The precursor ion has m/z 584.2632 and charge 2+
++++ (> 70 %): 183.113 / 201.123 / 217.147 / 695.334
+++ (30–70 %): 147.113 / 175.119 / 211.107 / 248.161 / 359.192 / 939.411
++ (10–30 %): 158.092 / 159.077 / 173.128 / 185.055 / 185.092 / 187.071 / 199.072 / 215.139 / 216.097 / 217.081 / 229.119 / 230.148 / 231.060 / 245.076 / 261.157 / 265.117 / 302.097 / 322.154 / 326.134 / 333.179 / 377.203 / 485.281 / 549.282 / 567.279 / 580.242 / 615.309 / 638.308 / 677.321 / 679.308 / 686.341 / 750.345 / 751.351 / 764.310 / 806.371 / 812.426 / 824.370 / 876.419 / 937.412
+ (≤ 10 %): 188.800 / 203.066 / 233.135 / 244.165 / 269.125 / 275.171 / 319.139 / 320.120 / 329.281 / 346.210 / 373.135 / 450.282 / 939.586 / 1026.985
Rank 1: EVDEGAW(kyn)ETK - strong, 90%
Modified residues: oxidation to kynurenine on W7
Calculated monoisotopic mass: 1166.5091 Da
Error: +2.3 ppm
Share of listed intensity explained: 41%
Bond coverage: 8 of 9
Peaks accounted for: 147.113 is y_1+, 201.123 is a_2+, 211.107 is b_2-H2O+, 229.119 is b_2+, 230.148 is y_2-H2O+, 248.161 is y_2+, 302.097 is internal DEG, 319.139 is internal GAW(kyn), 326.134 is b_3-H2O+, 359.192 is y_3-H2O+, 373.135 is internal DEGA, 377.203 is y_3+, 567.279 is y_4+, 638.308 is y_5+, 677.321 is y_6-H2O+, 695.334 is y_6+, 806.371 is y_7-H2O+, 824.370 is y_7+, 939.411 is y_8+

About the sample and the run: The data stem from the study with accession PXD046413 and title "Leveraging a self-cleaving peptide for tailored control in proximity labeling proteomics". Sample source (organism): Homo sapiens. Experimental condition: material: cells; extract: streptavidin pull-down of biotinylated proteins. The peptides result from digestion with trypsin. Acquisition was done on Q Exactive HF. Peaks come from MaxQuant's processed lists, in which most multiply charged fragments are given as 1+.